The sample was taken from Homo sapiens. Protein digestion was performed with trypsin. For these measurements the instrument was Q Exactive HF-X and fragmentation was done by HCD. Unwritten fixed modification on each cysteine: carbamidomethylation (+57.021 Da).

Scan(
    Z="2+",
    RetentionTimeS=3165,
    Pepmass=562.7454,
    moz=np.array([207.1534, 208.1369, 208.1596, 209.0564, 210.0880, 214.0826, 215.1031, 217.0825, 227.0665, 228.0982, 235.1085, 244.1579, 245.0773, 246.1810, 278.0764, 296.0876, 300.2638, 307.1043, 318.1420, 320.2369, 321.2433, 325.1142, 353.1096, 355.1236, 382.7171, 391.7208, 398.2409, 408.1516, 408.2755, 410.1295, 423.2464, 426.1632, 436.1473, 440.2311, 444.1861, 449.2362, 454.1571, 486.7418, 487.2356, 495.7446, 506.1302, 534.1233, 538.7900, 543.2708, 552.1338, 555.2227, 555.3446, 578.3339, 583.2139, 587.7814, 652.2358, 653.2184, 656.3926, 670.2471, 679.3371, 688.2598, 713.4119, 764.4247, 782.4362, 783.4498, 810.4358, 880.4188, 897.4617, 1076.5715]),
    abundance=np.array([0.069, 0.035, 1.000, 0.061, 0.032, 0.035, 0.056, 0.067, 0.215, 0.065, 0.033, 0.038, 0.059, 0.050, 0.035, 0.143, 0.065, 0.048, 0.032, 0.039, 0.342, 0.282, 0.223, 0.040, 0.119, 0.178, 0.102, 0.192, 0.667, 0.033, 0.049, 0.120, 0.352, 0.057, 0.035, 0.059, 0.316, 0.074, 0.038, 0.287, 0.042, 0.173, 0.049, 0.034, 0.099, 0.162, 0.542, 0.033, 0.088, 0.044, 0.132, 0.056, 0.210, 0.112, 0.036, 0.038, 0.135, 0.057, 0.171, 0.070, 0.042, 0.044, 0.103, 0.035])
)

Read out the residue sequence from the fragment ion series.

The precursor at m/z 562.7454, charge 2+, has a neutral mass of 1123.476 Da.

The y series goes from the C-terminus, and its starting value is water plus a proton (19.018):
y? 208.1596: +189.1418 = a gap, not read here
y? 321.2433: +113.0837 = L/I
y? 408.2755: +87.0322 = S
y? 555.3446: +147.0691 = F
y? 656.3926: +101.0480 = T
y? 713.4119: +57.0193 = G
y? 880.4188: +167.0069 = S(+79.97)
Delta mass, final y ion to intact peptide (MH+): 244.06 = a gap consistent with D + E

These singly charged ions give only part of the sequence: {244.06}S(+79.97)GTFSL{189.1418}. I and L are not distinguished.

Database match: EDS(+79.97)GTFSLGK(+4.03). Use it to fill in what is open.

244.06 Da is ED, whose residues add up to 244.070.
189.1418 Da is GK(+4.03), whose residues add up to 189.142.
Total: 1123.474 Da calculated, 1123.476 Da from the precursor.

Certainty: secure
What each peak is:
- 208.1596: y_2
- 321.2433: y_3
- 408.2755: y_4
- 555.3446: y_5
- 656.3926: y_6
- 713.4119: y_7
- 880.4188: y_8
- 245.0773: b_2
- 782.4362: y_8-98
- 391.7208: y_8-98^2
- 897.4617: y_9-98
- 449.2362: y_9-98^2
- 227.0665: b_2-18
- 552.1338: b_5-18
- 217.0825: a_2
- 235.1085: int FS